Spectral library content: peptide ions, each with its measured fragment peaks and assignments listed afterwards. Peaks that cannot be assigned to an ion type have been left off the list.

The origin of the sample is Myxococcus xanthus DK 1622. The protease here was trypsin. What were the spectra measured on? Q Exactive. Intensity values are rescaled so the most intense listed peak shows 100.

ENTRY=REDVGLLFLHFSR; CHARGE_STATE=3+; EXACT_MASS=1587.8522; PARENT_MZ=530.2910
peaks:
110.072|43 (imm. H);112.087|3 (imm. R-NH3);120.081|100 (imm. F);143.118|6 (internal GL-CO);157.108|2 (y1-H2O)
158.092|5 (y1-NH3);171.113|14 (internal GL);175.119|28 (y1);223.156|2 (internal LH-CO);233.164|7 (internal LF-CO)
251.150|7 (internal LH);257.140|5 (internal HF-CO);261.160|3 (internal LF);262.150|11 (y2);273.643|33 (y4 2+)
285.134|11 (internal HF);330.185|6 (y5 2+);398.218|9 (internal FLH);401.178|12 (b3);403.717|7 (y6 2+)
409.219|35 (y3);500.249|3 (b4);540.236|2 (b5-NH3);546.278|62 (y4);557.269|38 (b5)
642.357|20 (a6);653.325|2 (b6-NH3);659.363|35 (y5);670.351|57 (b6);755.441|14 (a7)
766.411|2 (b7-NH3);783.435|44 (b7);789.403|3 (y6-NH3);806.430|39 (y6);902.510|11 (a8)
919.509|6 (y7);930.502|24 (b8);1015.593|8 (a9);1043.585|3 (b9);1162.642|6 (b10-H2O)
Estimated confidence: 0.99

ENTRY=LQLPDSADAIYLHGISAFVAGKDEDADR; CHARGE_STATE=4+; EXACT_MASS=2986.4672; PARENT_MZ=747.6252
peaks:
211.144|4 (internal LP);213.087|11 (internal PD);214.155|6 (a2);225.124|18 (b2-NH3);242.150|100 (b2)
300.120|7 (internal PDS);355.234|14 (b3);361.184|10 (y3);371.156|4 (internal PDSA);389.218|11 (internal AFVA)
414.213|3 (internal YLH);453.201|3 (y8 2+);486.184|10 (internal PDSAD);488.719|5 (y9 2+);538.254|3 (y10 2+)
557.221|7 (internal PDSADA);605.252|7 (y5);659.070|3 (y25 4+);659.318|6 (y25 4+ 13C);659.569|5 (y25 4+ 13C2)
690.828|2 (y13 2+);720.280|11 (y6);775.875|9 (y15 2+);807.726|4 (y23 3+);844.405|16 (y16 2+)
848.374|3 (y7);878.421|25 (y25 3+);900.948|7 (y17 2+);905.394|15 (y8);916.120|5 (y26 3+)
916.451|10 (y26 3+ 13C);976.433|18 (y9);982.480|15 (y18 2+);1039.030|6 (y19 2+);1074.548|5 (y20 2+)
1075.041|7 (y20 2+ 13C);1075.512|10 (y10);1132.053|6 (y21 2+);1167.578|2 (y22 2+);1168.084|3 (y22 2+ 13C)
1211.087|5 (y23 2+);1222.561|5 (y11);1268.614|6 (y24 2+);1293.606|3 (y12);1380.644|7 (y13)
1493.730|2 (y14);1550.752|6 (y15);1687.792|2 (y16)
Estimated confidence: 0.99